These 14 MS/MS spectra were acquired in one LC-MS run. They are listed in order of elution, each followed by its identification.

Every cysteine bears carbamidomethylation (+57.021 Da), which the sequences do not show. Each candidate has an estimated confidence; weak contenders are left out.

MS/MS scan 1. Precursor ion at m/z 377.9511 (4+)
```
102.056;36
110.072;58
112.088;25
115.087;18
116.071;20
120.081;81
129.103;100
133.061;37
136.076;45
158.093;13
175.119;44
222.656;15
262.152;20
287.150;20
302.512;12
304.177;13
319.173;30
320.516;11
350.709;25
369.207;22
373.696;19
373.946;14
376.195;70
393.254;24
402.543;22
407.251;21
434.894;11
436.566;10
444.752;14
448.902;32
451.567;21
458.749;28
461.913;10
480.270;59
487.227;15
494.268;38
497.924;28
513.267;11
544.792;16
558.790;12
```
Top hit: FRYPRRGAEGGSR (very likely)
Mods: none
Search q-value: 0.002
Fragment ions:
- 102.056: immonium E
- 112.088: immonium R-NH3
- 120.081: immonium F
- 136.076: immonium Y
- 158.093: y1-NH3
- 175.119: y1
- 262.152: y2
- 287.150: b2-NH3
- 304.177: b2
- 319.173: y3
- 373.696: prec-NH3^4+
- 373.946: prec-NH3^4+ iso1
- 376.195: y4
- 402.543: y11^3+
- 458.749: b7-NH3^2+
- 487.227: y5-H2O
- 494.268: b8-NH3^2+
- 513.267: y10-NH3^2+
- 558.790: b9-NH3^2+

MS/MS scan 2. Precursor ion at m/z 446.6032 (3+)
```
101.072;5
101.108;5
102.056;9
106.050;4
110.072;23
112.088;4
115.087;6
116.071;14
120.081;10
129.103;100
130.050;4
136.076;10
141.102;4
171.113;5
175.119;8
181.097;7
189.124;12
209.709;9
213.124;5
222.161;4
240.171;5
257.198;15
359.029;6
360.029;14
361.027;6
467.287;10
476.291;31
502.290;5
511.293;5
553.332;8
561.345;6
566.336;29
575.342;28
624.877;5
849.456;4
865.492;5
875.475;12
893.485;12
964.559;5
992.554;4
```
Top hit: KKTAARPPTPTVA (very likely)
Mods: none
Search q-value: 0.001
Fragment ions:
- 101.108: a1
- 112.088: immonium R-NH3
- 129.103: b2^2+
- 171.113: b3-NH3^2+
- 189.124: y2
- 240.171: b2-NH3
- 257.198: b2
- 467.287: b9-H2O^2+
- 476.291: b9^2+
- 566.336: b11-H2O^2+
- 575.342: b11^2+
- 624.877: b12^2+

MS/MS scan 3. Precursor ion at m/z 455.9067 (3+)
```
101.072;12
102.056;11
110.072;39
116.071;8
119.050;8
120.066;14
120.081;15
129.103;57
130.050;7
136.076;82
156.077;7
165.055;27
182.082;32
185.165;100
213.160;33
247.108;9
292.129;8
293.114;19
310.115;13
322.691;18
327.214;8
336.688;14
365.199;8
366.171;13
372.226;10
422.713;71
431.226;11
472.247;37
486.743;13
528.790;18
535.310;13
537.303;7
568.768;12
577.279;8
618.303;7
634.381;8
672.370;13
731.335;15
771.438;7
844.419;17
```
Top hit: IVIGRHAHGDQY (very likely)
Mods: none
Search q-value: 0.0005
Fragment ions:
- 101.072: immonium Q
- 110.072: immonium H
- 136.076: immonium Y
- 182.082: y1
- 185.165: a2
- 213.160: b2
- 292.129: y2-H2O
- 293.114: y2-NH3
- 310.115: internal HGD
- 327.214: internal IGR
- 528.790: b10^2+
- 568.768: y10-NH3^2+
- 577.279: y10^2+
- 618.303: y11-NH3^2+

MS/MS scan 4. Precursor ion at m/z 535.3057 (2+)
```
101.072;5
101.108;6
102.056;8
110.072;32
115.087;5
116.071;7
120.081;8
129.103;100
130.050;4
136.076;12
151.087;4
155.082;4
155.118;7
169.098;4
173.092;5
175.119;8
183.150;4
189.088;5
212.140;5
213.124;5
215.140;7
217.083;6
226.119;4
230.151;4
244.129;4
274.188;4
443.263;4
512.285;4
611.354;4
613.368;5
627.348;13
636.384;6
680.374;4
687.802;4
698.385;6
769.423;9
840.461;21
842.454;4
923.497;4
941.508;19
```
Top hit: KADALAQKQP (very likely)
Mods: none
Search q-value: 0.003
Fragment ions:
- 101.072: immonium Q
- 101.108: a1
- 116.071: y1
- 226.119: y2-H2O
- 244.129: y2
- 680.374: b7-H2O
- 698.385: b7
- 923.497: y9-H2O
- 941.508: y9

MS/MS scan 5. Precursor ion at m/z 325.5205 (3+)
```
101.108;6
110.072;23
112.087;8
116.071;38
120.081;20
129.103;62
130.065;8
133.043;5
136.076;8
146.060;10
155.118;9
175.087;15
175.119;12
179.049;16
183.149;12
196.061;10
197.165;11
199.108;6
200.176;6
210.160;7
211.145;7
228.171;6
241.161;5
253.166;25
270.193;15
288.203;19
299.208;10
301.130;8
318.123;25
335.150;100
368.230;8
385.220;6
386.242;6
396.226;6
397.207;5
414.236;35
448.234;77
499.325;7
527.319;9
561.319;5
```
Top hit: KVADLLRC (near certain)
Mods: only the fixed ones
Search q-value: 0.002
Fragment ions:
- 101.108: a1
- 112.087: immonium R-NH3
- 133.043: immonium C(cam)
- 179.049: y1
- 199.108: b4-NH3^2+
- 200.176: a2
- 210.160: b2-H2O
- 211.145: b2-NH3
- 228.171: b2
- 270.193: internal LR
- 299.208: b3
- 318.123: y2-NH3
- 335.150: y2
- 386.242: a4
- 396.226: b4-H2O
- 397.207: b4-NH3
- 414.236: b4
- 448.234: y3
- 499.325: a5
- 527.319: b5
- 561.319: y4

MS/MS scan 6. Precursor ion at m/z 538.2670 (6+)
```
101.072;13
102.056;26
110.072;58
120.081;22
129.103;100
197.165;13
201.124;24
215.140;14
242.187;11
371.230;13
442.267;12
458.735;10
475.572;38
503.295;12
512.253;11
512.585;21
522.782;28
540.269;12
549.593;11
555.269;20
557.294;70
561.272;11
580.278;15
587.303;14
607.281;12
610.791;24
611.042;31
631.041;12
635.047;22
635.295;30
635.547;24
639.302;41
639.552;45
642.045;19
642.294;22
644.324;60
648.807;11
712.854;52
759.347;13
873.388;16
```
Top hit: KLEADINAMRGDLDEQHNEARNAEERAK isolated at M+1 (very likely)
Mods: none
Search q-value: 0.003
Fragment ions:
- 101.072: immonium Q
- 102.056: immonium E
- 110.072: immonium H
- 129.103: y1-H2O
- 201.124: y2-NH3
- 242.187: b2
- 371.230: b3
- 442.267: b4
- 475.572: y12^3+
- 503.295: y4
- 522.782: y9^2+
- 540.269: b5-NH3
- 557.294: b5
- 561.272: y14^3+
- 587.303: y10^2+
- 644.324: y11^2+
- 712.854: y12^2+

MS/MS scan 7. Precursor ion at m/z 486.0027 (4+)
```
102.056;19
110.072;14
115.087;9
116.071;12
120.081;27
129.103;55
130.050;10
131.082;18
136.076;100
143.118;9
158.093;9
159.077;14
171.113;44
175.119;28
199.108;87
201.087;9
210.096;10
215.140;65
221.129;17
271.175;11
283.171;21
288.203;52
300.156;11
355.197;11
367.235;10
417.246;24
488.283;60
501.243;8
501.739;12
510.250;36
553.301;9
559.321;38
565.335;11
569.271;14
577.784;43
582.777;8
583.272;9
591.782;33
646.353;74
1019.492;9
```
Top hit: KTFDREGQGYISAAELR (near certain)
Mods: none
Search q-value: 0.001
Fragment ions:
- 102.056: immonium E
- 120.081: immonium F
- 131.082: internal SA-CO
- 136.076: immonium Y
- 158.093: y1-NH3
- 159.077: internal SA
- 175.119: y1
- 201.087: internal AE
- 271.175: y2-NH3
- 288.203: y2
- 417.246: y3
- 488.283: y4
- 501.243: b9-H2O^2+
- 501.739: b9-NH3^2+
- 510.250: b9^2+
- 559.321: y5
- 582.777: b10-H2O^2+
- 583.272: b10-NH3^2+
- 591.782: b10^2+
- 646.353: y6
- 1019.492: b9

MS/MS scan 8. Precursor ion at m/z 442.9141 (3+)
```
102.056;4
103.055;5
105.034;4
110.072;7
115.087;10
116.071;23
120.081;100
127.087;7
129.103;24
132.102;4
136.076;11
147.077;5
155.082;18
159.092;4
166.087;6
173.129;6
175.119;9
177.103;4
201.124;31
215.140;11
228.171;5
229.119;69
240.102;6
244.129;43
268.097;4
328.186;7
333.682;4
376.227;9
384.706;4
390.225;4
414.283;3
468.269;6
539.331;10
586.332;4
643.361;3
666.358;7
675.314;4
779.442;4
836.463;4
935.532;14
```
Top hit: KIEHGTIVGFPGA isolated at M+1 (very likely)
Mods: none
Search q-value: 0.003
Fragment ions:
- 102.056: immonium E
- 110.072: immonium H
- 120.081: immonium F
- 147.077: y2
- 244.129: y3
- 333.682: b6^2+
- 390.225: b7^2+
- 468.269: b9^2+
- 666.358: b6
- 779.442: b7
- 935.532: b9

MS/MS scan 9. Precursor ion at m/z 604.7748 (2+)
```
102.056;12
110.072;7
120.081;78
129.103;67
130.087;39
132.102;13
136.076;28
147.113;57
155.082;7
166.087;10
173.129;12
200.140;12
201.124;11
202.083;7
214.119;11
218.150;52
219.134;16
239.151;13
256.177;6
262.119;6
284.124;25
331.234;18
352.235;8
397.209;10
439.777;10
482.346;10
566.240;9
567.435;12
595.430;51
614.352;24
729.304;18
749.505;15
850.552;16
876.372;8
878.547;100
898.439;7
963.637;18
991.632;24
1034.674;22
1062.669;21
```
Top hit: KCGGYYFNSI (near certain)
Mods: only the fixed ones
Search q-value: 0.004
Fragment ions:
- 120.081: immonium F
- 132.102: y1
- 136.076: immonium Y
- 201.124: y2-H2O
- 219.134: y2
- 566.240: b5
- 729.304: b6
- 876.372: b7

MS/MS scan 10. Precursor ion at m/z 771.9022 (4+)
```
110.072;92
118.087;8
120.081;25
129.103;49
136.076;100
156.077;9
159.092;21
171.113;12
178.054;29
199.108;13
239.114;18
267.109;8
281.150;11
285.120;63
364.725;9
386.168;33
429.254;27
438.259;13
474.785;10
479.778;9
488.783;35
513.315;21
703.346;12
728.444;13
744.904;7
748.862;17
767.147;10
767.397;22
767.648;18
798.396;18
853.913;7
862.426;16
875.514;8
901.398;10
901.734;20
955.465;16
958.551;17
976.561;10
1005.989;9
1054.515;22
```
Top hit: KRLDSKFTPTWQVTVGRNYASYVTHE isolated at M+1 (very likely)
Mods: none
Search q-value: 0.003
Fragment ions:
- 110.072: immonium H
- 120.081: immonium F
- 136.076: immonium Y
- 159.092: immonium W
- 171.113: internal TP-CO
- 199.108: internal TP
- 239.114: internal TH
- 267.109: y2-H2O
- 285.120: y2
- 364.725: b6^2+
- 386.168: y3
- 429.254: b7-H2O^2+
- 438.259: b7^2+
- 479.778: b8-H2O^2+
- 488.783: b8^2+
- 513.315: b4
- 703.346: y18^3+
- 728.444: b6
- 744.904: b12^2+
- 748.862: y13^2+
- 767.147: prec-H2O^4+
- 767.397: prec-NH3^4+
- 767.648: prec-NH3^4+ iso1
- 798.396: y14^2+
- 853.913: y15-NH3^2+
- 862.426: y15^2+
- 875.514: b7
- 955.465: y16^2+
- 958.551: b8-H2O
- 976.561: b8
- 1005.989: y17^2+
- 1054.515: y18^2+

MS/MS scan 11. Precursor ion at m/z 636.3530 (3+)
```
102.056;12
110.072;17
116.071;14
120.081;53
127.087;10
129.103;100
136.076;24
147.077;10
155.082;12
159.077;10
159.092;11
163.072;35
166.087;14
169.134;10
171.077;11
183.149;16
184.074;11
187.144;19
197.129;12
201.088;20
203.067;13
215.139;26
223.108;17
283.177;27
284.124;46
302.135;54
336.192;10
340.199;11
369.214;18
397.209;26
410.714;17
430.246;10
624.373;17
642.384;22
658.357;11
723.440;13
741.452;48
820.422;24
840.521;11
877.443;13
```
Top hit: KVLEATVVSTGPGKFLDSG isolated at M+2 (very likely)
Mods: none
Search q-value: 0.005
Fragment ions:
- 102.056: immonium E
- 120.081: immonium F
- 163.072: y2
- 283.177: internal PGK
- 284.124: internal EAT-H2O
- 302.135: internal EAT
- 340.199: internal GPGK
- 410.714: y8^2+
- 430.246: internal PGKF
- 624.373: b6-H2O
- 642.384: b6
- 658.357: internal PGKFLD
- 723.440: b7-H2O
- 741.452: b7
- 820.422: y8
- 840.521: b8
- 877.443: y9

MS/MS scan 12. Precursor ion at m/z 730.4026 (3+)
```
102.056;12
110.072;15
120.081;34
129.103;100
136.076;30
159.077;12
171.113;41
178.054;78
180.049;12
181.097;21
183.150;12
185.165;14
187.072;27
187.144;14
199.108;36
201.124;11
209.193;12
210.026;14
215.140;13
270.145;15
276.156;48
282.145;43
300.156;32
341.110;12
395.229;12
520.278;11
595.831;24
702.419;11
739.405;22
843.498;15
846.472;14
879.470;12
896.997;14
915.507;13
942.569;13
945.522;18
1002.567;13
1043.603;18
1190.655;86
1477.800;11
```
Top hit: ADIPTTLSSLPTIARNYVKE (very likely)
Mods: none
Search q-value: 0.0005
Fragment ions:
- 102.056: immonium E
- 136.076: immonium Y
- 159.077: a2
- 171.113: internal PT-CO
- 181.097: internal PT-H2O
- 187.072: b2
- 187.144: internal TL-CO
- 199.108: internal PT
- 201.124: internal LS
- 215.140: internal TL
- 276.156: y2
- 282.145: b3-H2O
- 300.156: b3
- 520.278: y4-H2O
- 595.831: y10^2+
- 739.405: y13^2+
- 846.472: y15^2+
- 879.470: y7
- 896.997: y16^2+
- 945.522: y17^2+
- 1190.655: y10
- 1477.800: y13

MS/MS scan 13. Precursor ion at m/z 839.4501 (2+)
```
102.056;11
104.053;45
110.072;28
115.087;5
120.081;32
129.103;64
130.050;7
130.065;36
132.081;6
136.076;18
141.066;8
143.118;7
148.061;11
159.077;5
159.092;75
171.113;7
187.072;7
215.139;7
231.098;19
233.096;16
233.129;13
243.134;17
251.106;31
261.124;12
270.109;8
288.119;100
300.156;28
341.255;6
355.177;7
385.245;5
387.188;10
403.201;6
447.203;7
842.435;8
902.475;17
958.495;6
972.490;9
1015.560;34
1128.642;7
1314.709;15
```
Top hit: KVINNEFGILEGLMT (very likely)
Mods: none
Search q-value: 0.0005
Fragment ions:
- 102.056: y1-H2O
- 104.053: immonium M
- 120.081: immonium F
- 233.096: y2-H2O
- 251.106: y2
- 300.156: internal LEG
- 341.255: b3
- 403.201: y4-H2O
- 902.475: b8
- 1015.560: b9
- 1128.642: b10
- 1314.709: b12

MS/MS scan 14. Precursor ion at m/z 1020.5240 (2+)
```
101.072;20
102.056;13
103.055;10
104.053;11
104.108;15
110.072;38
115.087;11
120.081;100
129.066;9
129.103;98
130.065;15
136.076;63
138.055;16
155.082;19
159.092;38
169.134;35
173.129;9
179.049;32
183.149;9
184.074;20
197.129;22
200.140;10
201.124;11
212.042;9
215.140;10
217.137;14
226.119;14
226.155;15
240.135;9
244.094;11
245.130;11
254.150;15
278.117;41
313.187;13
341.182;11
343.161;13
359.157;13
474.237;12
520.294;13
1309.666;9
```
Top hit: KPFFPGLIDYMLSGPVVC (very likely)
Mods: only the fixed ones
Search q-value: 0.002
Fragment ions:
- 104.053: immonium M
- 120.081: immonium F
- 136.076: immonium Y
- 179.049: y1
- 226.155: b2
- 254.150: internal GPV
- 278.117: y2
- 341.182: internal SGPV
- 474.237: y4
- 520.294: b4
- 1309.666: b11

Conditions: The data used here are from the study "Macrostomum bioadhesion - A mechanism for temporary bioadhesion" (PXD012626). organism=Macrostomum lignano. Sample details: strain: DV1; material: tail tissue; extract: deglycosylated. Proteolytic enzyme: Lys-N. Setup: Q Exactive, HCD.